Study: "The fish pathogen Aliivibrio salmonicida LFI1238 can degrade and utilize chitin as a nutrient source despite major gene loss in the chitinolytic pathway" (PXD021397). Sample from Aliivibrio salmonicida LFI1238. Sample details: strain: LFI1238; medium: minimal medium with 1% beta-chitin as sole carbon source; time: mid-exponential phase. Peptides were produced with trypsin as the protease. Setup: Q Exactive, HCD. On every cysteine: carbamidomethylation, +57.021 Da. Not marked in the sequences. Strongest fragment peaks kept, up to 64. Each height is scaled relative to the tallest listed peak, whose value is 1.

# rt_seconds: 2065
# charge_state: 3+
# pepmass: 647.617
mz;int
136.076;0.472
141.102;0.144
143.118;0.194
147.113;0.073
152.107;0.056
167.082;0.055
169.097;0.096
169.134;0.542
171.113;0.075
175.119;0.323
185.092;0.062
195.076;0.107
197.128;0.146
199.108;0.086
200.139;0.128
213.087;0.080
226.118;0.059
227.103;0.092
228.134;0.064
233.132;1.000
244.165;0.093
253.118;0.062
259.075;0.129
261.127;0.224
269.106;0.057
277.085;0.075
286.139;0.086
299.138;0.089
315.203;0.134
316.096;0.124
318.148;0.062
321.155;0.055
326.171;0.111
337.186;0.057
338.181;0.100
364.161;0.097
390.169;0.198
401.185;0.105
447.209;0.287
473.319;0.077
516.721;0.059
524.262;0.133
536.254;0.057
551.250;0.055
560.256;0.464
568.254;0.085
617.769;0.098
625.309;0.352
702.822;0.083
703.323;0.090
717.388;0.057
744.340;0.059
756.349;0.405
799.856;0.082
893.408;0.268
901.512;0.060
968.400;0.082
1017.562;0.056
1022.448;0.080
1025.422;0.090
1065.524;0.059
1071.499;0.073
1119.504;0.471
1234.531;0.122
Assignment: M[+15.9949]IEM[+15.9949]GIDPEHMTWYR
Reliability: 0.99
Molecular formula: C84H125N21O26S3
Intensity explained: 70%
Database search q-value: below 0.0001
Protein's organism: Aliivibrio salmonicida
Measured neutral mass: 1939.829 Da
Order taken from the database: M1-I2, G5-I6
Annotated peaks: 136.076: immonium Y, 143.118: int. GI-CO, 171.113: int. GI, 175.119: y1, 185.092: int. DP-CO, 197.128: b2-CH4SO, 199.108: int. PE-CO, 213.087: int. DP, 227.103: int. PE, 233.132: a2, 259.075: int. EM[+15.9949]-H2O, 261.127: b2, 269.106: int. HM, 277.085: int. EM[+15.9949], 286.139: int. GID, 318.148: int. M[+15.9949]GI, 321.155: y2-NH3, 326.171: b3-CH4SO, 338.181: y2, 364.161: int. PEH, 390.169: b3, 447.209: y6++, 524.262: y3, 551.250: y8-H2O++, 560.256: y8++, 617.769: y9++, 625.309: y4, 702.822: y11++, 703.323: y11++ M+1, 756.349: y5, 893.408: y6, 1022.448: y7, 1119.504: y8, 1234.531: y9